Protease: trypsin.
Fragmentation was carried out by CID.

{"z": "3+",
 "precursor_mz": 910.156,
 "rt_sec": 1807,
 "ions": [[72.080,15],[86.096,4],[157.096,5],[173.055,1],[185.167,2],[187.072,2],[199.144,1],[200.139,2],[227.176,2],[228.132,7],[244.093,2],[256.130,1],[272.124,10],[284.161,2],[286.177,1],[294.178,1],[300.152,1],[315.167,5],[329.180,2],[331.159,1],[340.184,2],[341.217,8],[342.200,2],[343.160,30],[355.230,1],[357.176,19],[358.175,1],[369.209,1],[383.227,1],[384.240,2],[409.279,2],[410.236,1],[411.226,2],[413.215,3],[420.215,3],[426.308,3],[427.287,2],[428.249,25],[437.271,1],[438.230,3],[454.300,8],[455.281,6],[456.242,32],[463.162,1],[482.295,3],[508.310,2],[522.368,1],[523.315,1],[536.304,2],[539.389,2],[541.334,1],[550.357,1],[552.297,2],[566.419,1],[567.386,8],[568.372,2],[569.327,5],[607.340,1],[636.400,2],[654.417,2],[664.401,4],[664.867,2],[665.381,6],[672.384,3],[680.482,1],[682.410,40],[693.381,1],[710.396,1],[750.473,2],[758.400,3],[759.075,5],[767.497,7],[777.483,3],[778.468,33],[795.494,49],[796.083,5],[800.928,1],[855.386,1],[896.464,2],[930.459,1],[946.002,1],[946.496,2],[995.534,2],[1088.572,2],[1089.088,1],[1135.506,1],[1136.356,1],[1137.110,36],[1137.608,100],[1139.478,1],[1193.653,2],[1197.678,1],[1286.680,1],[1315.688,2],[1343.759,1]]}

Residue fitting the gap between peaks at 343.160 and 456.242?
The difference is 113.082, which corresponds to leucine or isoleucine (L/I), residue mass 113.084.

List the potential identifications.
VGDAIPSVVVFEGDPANKVNLAELFK
Match confidence: very strong
Close rivals: none close

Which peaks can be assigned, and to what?
imm V 72.08
imm L/I 86.10
b2 157.10
internal GDA 244.09
b3 272.12
internal PSV 284.16
internal SVV 286.18
y2 294.18
internal DAI 300.15
a4 315.17
b4 343.16
internal GDAI 357.18
internal AIPS 369.21
internal PSVV 383.23
a5 428.25
b5-H2O 438.23
b5 456.24
internal PSVVV 482.30
y4 536.30
y5 607.34
y12++ 672.38
y14++ 758.40
y16++ 896.46
y17++ 946.00
y17++ iso1 946.50
y18++ 995.53
y20++ 1088.57
y21++ 1137.11
y22++ 1193.65
y24++ 1286.68
y12 1343.76

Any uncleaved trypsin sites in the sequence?
Cleavage was missed after K18, for a total of 1.

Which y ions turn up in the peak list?
y2, y4, y5, y12, y14, y16, y17, y18, y20, y21, y22 and y24.